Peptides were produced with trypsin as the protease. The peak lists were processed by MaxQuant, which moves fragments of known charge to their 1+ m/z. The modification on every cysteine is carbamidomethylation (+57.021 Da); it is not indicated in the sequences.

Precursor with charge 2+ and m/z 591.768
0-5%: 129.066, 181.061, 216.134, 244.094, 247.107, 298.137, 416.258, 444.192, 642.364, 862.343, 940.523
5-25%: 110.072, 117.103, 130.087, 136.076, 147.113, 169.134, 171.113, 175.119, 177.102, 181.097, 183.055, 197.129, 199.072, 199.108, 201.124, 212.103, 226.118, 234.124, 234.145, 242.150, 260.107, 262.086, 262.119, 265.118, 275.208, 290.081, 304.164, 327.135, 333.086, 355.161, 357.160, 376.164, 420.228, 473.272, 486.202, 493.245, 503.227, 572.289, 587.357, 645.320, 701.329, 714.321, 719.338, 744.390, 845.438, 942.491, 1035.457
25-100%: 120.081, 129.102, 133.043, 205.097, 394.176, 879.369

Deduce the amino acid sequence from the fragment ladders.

For precursor m/z 591.768 and charge 2+: neutral mass 1181.521 Da.

Start at 19.018 (water plus a proton) and follow the y series from the C-terminus:
y1 147.113: +128.095 = K
y2 234.145: +87.032 = S
y3 394.176: +160.031 = C(+57.02)
y4 493.245: +99.069 = V
y6 719.338: +226.093 = a gap that may be E + P (this step gives no order)
y7 879.369: +160.031 = C(+57.02)
y? 1035.457: +156.088 = a gap that may be R, or G + V (this step gives no order)
MH+ minus the last y ion: 147.07 = F

Start at 1.007 (a proton) and follow the b series from the N-terminus:
b2 205.097: +204.090 = a gap that may be F + G (this step gives no order)
b3 304.164: +99.067 = V

The complement of y 1035.457 lies 57.02 from b 205.097: G

Reading, N- to C-terminus: FGVC[gap 226.093]VCSK (unresolved stretches are given as masses).

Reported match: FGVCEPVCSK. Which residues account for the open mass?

EP weighs 226.095, for the gap of 226.093.
Whole peptide: calculated 1181.521 Da, measured 1181.521.

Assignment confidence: 99%
Labelled peaks: 120.081 is imm F, 394.176 is y3, 205.097 is b2, 129.102 is y1-H2O, 879.369 is y7, 133.043 is imm C(cam), 147.113 is y1, 290.081 is internal CE, 701.329 is y6-H2O, 357.160 is internal PVC, 130.087 is y1-NH3, 177.102 is a2, 719.338 is y6, 234.145 is y2, 1035.457 is y9, 262.086 is internal CE-CO, 197.129 is internal PV, 169.134 is internal PV-CO, 304.164 is b3, 260.107 is internal VC, 493.245 is y4, 486.202 is internal VCEP, 376.164 is y3-H2O, 572.289 is y5-H2O, 444.192 is internal PVCS, 216.134 is y2-H2O, 862.343 is y7-NH3